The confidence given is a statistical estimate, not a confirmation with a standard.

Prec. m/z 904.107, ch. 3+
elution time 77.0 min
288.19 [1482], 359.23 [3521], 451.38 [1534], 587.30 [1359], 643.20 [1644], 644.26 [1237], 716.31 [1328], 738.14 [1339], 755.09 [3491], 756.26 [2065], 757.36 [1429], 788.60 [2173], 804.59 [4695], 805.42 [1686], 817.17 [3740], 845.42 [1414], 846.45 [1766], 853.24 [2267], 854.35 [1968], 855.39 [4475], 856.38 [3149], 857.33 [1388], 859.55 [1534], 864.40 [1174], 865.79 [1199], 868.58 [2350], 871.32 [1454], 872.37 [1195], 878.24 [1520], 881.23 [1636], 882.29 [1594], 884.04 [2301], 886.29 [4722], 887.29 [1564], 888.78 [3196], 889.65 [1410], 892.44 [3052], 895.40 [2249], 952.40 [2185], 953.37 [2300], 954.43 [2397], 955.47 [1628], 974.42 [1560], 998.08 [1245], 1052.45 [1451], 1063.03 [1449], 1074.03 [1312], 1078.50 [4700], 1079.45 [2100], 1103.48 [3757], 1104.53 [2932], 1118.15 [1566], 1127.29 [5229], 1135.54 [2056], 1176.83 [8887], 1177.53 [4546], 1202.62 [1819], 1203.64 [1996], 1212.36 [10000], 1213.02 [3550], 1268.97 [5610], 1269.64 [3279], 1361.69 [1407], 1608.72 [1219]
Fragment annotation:
288.19,y2
359.23,y3
587.30,y5
716.31,y6
755.09,b12++
788.60,y13++
804.59,b13++
817.17,y14++
845.42,y7
864.40,a6
881.23,y15++
892.44,b6
953.37,y17++
974.42,y8
998.08,b16++
1074.03,y20-H2O++
1078.50,b8
1079.45,b8 iso1
1103.48,y9
1104.53,y9 iso1
1118.15,b18-H2O++
1127.29,b18++
1135.54,b9
1176.83,b19++
1202.62,y10
1212.36,b20++
1268.97,b21++
1361.69,b11
Proposed peptide: [+304.2071]-QLGDSSGEGPEFVEEEEEVALR - confident
Mods: a TMTpro tag on the N-terminus
Backbone bonds with an ion: 16 of 21
Protein match: Chromodomain-helicase-DNA-binding protein 4 (CHD4, Q14839)
Protein positions: 81-102
Neutral mass: 2709.299 Da

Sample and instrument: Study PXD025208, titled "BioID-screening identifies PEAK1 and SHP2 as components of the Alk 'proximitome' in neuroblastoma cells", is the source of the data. Sample source (organism): Homo sapiens. The sample: strain: neuroblastoma cell line expressing inducible ALK-BirA*; material: cells; extract: streptavidin pull-down of biotinylated proteins. Protein cleavage by trypsin. Instrument used: Orbitrap Fusion Lumos. Fragmentation used: CID. Low-resolution MS/MS; allow 0.5 m/z on fragment masses.